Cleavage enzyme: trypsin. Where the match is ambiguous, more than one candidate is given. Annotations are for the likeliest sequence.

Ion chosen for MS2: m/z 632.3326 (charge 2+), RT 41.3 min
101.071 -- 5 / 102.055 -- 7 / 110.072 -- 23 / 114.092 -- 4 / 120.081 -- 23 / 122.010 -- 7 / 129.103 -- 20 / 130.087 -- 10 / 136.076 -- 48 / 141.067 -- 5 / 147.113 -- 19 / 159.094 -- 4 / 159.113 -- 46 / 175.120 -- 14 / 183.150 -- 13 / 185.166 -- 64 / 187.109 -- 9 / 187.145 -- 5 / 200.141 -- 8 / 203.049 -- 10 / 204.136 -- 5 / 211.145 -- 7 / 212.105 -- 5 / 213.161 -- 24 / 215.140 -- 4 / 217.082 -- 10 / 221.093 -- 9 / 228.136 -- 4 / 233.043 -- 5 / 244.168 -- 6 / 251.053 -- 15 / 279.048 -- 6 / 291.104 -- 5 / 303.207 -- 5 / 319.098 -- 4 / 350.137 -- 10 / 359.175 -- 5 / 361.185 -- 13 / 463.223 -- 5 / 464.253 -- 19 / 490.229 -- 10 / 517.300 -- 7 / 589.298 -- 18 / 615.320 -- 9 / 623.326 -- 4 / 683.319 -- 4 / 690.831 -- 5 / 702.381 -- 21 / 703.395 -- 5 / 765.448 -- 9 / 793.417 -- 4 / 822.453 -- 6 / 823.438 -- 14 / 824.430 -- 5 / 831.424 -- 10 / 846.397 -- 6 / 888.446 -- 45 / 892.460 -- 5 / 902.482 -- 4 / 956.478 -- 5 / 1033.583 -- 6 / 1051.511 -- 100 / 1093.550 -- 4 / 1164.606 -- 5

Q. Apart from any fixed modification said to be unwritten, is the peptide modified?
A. Modifications to report: none.

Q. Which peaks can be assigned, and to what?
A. 1051.511 y9 | 185.166 a2 | 136.076 imm(Y) | 888.446 y8 | 213.161 b2 | 702.381 y6 | 589.298 y5 | 175.120 y1 | 361.185 y3 | 350.137 int. YGE | 831.424 y7 | 490.229 y4 | 221.093 int. YG | 102.055 imm(E) | 463.223 int. IYGE | 623.326 parent-H2O++

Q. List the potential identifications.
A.
#1 VIYGELVEGER (confidence 99%)

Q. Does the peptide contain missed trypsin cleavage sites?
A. No missed cleavages.

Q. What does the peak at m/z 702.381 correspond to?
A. Ion: y6. m/z: 702.381. Corresponds to the last 6 residues (LVEGER), charge 1+.

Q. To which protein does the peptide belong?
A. Small ribosomal subunit protein mS45 (MRPS35, P53292), residues 294 to 304.

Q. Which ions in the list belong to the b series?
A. b2.